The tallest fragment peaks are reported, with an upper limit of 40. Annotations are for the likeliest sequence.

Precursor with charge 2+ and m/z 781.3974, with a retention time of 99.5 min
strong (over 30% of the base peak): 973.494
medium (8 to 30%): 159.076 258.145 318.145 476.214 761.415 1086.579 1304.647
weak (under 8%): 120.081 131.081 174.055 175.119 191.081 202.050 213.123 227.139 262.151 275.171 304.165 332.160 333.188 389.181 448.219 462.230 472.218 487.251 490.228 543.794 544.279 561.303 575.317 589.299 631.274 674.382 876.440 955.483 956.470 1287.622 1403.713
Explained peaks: 175.12: y1 | 262.15: y2 | 333.19: y3 | 462.23: y4 | 575.32: y5 | 674.38: y6 | 761.42: y7 | 876.44: y8 | 973.49: y9 | 487.25: y9(2+) | 1086.58: y10 | 543.79: y10(2+) | 1304.65: y11 | 1403.71: y12 | 159.08: b2 | 258.15: b3 | 476.21: b4 | 589.30: b5 | 955.48: y9-H2O | 956.47: y9-NH3 | 1287.62: y11-NH3 | 131.08: a2 | 448.22: a4 | 561.30: a5 | 304.17: int. W[+31.9898]L-CO | 318.15: int. VW[+31.9898] | 332.16: int. W[+31.9898]L | 389.18: int. AVW[+31.9898]
Potential peptides: {"SAVW[+31.9898]LPDSVLEASR": "good, 90%"}
Chemical formula: C68H108N18O24
Theoretical neutral mass: 1560.7784 Da
Precursor error: +1.2 ppm
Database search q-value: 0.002
From protein: DNA topoisomerase 3-alpha (TOP3A, Q13472)
Residues: 687-700
Observed mass: 1560.780 Da
Order not shown by the fragments: S1-A2

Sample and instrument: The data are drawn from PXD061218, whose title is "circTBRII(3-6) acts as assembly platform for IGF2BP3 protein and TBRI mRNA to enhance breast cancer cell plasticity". The sample material stems from Homo sapiens. Sample conditions: strain: MDA-MB-231; material: cell lysate; extract: RNA pull-down with biotinylated antisense probe, on-bead tryptic digest. Proteolysis: trypsin. Instrument: Orbitrap Exploris 480 (fragmentation by HCD).